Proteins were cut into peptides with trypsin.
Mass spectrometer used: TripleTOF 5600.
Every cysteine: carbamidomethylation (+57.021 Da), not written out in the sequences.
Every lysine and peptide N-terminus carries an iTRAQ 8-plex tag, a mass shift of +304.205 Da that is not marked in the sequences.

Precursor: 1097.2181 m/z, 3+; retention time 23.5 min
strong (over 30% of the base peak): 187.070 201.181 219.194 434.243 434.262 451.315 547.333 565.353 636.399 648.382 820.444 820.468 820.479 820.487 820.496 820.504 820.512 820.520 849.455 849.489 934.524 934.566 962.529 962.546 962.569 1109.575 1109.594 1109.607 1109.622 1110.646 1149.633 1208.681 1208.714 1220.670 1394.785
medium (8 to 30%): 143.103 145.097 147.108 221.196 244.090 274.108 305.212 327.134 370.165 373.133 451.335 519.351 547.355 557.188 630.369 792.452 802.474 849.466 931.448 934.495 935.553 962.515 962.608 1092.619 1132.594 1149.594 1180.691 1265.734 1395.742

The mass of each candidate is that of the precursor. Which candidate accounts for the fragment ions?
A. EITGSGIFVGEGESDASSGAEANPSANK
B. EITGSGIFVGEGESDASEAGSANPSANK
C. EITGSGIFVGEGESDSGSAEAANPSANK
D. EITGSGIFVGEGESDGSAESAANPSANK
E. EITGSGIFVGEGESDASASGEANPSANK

Candidate B. b and y ions matched in the spectrum: 13 for A, 15 for B, 13 for C, 13 for D and 13 for E.

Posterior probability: 0.99
Assignments: {"451.315": "y1", "565.353": "y2", "636.399": "y3", "820.479": "y5", "934.524": "y6", "1149.633": "y9", "1220.670": "y10", "434.262": "b1", "547.333": "b2", "648.382": "b3", "792.452": "b5", "849.466": "b6", "962.546": "b7", "1109.622": "b8", "1208.681": "b9", "547.355": "y2-18", "802.474": "y5-18", "1132.594": "y9-17", "630.369": "b3-18", "519.351": "a2", "1180.691": "a9", "373.133": "internal GEGE", "305.212": "cleaved tag"}